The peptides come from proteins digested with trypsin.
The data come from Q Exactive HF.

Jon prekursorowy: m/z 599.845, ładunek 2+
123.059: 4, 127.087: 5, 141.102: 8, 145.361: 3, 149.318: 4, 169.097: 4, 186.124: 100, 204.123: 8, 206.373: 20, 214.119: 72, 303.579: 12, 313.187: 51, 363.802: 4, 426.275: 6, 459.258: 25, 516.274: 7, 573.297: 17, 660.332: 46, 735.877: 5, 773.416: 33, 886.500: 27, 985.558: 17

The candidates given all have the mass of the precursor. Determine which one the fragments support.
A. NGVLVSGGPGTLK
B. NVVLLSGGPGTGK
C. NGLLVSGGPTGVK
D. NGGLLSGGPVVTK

NVVLLSGGPGTGK, listed as B.

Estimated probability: 99%
Matched peaks:
* 186.124 = a2+
* 214.119 = b2+
* 313.187 = b3+
* 660.332 = y8+
* 773.416 = y9+
* 886.500 = y10+
* 459.258 = y5+
* 573.297 = y7+
* 985.558 = y11+
* 516.274 = y6+
* 426.275 = b4+